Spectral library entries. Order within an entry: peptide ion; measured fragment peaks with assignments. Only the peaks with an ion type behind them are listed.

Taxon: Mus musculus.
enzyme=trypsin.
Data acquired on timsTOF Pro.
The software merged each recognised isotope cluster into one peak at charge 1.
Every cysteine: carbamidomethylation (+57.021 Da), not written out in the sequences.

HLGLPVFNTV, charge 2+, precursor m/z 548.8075
290.159 (15) [b3-H2O] 308.168 (6) [b3] 315.161 (17) [y3-H2O] 367.231 (10) [int. GLPV] 421.253 (62) [b4]
462.231 (16) [y4-H2O] 481.753 (15) [b9-NH3(2+)] 561.301 (14) [y5-H2O] 562.288 (8) [y5-NH3] 617.376 (100) [b6]
736.454 (18) [a7] 764.446 (29) [b7] 878.487 (31) [b8] 941.550 (7) [y9-H2O] 942.526 (6) [y9-NH3]
Confidence: fairly high, 95%